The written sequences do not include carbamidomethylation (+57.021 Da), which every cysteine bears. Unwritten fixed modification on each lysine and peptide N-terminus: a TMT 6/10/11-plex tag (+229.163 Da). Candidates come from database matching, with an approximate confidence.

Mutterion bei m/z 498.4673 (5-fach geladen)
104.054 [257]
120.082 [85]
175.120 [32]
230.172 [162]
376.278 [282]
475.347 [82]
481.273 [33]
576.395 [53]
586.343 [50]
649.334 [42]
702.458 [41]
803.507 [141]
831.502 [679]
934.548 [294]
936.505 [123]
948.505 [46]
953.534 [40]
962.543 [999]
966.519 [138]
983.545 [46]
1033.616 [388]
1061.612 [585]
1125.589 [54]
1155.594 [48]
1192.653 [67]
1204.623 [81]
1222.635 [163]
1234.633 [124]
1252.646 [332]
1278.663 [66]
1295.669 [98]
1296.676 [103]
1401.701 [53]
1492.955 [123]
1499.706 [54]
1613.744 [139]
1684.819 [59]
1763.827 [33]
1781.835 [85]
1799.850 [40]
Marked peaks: Imm-M 104.054 | whole tag 230.172 | y1 376.278 | y2 475.347 | y3 576.395 | b2 702.458 | a3 803.507 | b3 831.502 | a4 934.548 | b4 962.543 | a5 1033.616 | b5 1061.612 | b6 1192.653 | y10-H2O 1278.663 | y10 1296.676 | b9 1499.706 | b10 1613.744 | b12-H2O 1781.835 | b12 1799.850
Sequences that fit:
  DKEMVMPGDNVSITVK + a calcium ion in place of two protons (+37.947 Da) (site open) 0.90
Protein: Elongation factor Tu (tuf1, Q0K5Z9); Taxon: Cupriavidus necator

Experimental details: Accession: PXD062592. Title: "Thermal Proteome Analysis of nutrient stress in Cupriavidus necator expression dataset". The sample under study is from Cupriavidus necator H16. The study examines how Cupriavidus necator H16 responds to nitrogen limitation, which induces PHA bioplastic production. Cells were grown 48 h in minimal gluconate medium with full or limited ammonium. They were compared by expression proteomics and by TMT-labelled thermal proteome profiling of intact cells across a heat gradient. The sample: strain: H16; material: cells. Proteins were proteolysed with trypsin. Spectra were acquired on Q Exactive. Peaks come from MaxQuant's processed lists, in which most multiply charged fragments are given as 1+.